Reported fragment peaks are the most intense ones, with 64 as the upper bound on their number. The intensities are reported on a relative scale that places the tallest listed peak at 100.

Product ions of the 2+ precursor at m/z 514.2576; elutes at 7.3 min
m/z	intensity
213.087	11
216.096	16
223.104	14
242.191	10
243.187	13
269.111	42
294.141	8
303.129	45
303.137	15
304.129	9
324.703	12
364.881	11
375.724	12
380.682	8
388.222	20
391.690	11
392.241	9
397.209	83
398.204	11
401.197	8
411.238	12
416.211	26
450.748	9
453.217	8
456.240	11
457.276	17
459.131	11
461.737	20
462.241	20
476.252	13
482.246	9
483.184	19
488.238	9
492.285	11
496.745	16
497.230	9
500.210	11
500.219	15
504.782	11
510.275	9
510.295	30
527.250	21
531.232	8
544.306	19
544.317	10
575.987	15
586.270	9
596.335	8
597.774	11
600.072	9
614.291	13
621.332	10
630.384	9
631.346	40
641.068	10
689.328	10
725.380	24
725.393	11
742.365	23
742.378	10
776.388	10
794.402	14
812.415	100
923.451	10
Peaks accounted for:
269.111: y2 +SY
397.209: y3 +K
510.295: y4 +L
725.380: y6 +SQ
812.415: y7 +S
216.096: b2 +SQ
303.129: b3 +S
492.285: y4-H2O
621.332: y5-NH3
794.402: y7-H2O
398.204: y7-NH3++
923.451: y8-NH3
461.737: y8-H2O++
500.210: b5-H2O
742.378: b7-NH3
416.211: int SSQL
457.276: int SQLK
462.241: y8-H2O++ M+1
Proposed sequence: SQSSQLKSY
Confidence: almost certain
Competing matches: none in contention
Modifications: none
Calculated monoisotopic mass: 1026.4982 Da
Mass error: +2.4 ppm
Matched intensity: 47%
Bond coverage: 5 of 8
Source protein: Svs2 protein (Semg1, Q3B802)
Precursor neutral mass: 1026.501 Da

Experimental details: Sample from Mus musculus. The sample: material: muscle; extract: endogenous peptide extract. The spectra come from peptides that were not subjected to protease digestion. Mass spectrometer: timsTOF HT.